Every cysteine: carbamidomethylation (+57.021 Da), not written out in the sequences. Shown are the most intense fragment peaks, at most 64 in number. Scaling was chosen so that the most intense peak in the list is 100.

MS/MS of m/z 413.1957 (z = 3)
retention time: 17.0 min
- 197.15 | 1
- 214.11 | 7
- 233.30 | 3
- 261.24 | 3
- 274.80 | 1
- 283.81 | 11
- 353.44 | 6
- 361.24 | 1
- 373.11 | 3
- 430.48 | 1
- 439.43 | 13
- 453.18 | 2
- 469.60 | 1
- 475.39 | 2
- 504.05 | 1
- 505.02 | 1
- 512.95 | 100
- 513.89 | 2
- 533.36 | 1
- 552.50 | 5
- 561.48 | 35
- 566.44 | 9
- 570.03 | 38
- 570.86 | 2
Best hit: VNFGDTEEAKK (confidence 99%)
Monoisotopic mass: 1236.5986 Da | Intensity explained: 67% | Bonds covered: 4 of 10 | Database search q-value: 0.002 | Source protein: Alpha-1-antitrypsin (SERPINA1, P01009) | Organism: Homo sapiens | Measured neutral mass: 1236.565 Da | Stretches of unproven order: G4-D5, T6-K11
Interpreted peaks:
y6^2 353.44
y8^2 439.43
y9^2 512.95
y10^2 570.03
b2 214.11
b7-18^2 373.11

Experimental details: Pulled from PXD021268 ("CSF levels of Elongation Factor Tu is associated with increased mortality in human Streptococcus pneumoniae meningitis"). The biological source of the sample is Homo sapiens. Recorded for this sample: material: cerebrospinal fluid; clinical group: pneumococcal meningitis; time: hospital admission, before antibiotics. Proteins were digested with trypsin. The instrument in this experiment was LTQ Orbitrap; ions were fragmented by CID. Fragment tolerance: 0.5 m/z.